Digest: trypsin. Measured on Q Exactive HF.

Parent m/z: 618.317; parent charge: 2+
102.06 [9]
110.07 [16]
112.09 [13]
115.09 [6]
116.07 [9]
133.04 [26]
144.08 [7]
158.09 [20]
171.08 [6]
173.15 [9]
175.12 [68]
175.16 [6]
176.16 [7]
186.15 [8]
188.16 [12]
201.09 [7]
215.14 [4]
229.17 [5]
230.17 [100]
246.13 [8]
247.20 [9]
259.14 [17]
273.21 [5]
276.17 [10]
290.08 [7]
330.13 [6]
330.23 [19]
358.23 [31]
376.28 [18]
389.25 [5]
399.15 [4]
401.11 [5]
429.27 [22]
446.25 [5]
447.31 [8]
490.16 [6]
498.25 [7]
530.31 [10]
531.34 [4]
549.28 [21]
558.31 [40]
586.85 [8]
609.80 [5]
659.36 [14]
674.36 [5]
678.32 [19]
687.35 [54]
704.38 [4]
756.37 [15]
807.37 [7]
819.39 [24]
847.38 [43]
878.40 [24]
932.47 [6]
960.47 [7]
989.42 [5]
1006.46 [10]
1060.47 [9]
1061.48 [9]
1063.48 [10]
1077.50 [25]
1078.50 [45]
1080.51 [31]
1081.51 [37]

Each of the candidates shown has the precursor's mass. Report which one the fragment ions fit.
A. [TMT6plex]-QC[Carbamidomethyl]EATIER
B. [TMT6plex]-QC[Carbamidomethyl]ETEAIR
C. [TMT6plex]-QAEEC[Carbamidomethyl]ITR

Selected: C, [TMT6plex]-QAEEC[Carbamidomethyl]ITR. The b and y ion matches total 5 for A, 3 for B and 13 for C.

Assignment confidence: 99%
Fragment annotation: 102.06 -> imm. E; 112.09 -> imm. R-NH3; 133.04 -> imm. C(cam); 158.09 -> y_1-NH3+; 175.12 -> y_1+; 201.09 -> int(AE); 215.14 -> int(IT); 230.17 -> whole tag; 259.14 -> y_2-NH3+; 276.17 -> y_2+; 290.08 -> int(EC[Carbamidomethyl]); 330.13 -> int(AEE); 330.23 -> a_1+; 358.23 -> b_1+; 389.25 -> y_3+; 429.27 -> b_2+; 490.16 -> int(AEEC[Carbamidomethyl]); 530.31 -> a_3+; 549.28 -> y_4+; 558.31 -> b_3+; 609.80 -> prec-NH3++; 659.36 -> a_4+; 678.32 -> y_5+; 687.35 -> b_4+; 807.37 -> y_6+; 819.39 -> a_5+; 847.38 -> b_5+; 878.40 -> y_7+; 932.47 -> a_6+; 960.47 -> b_6+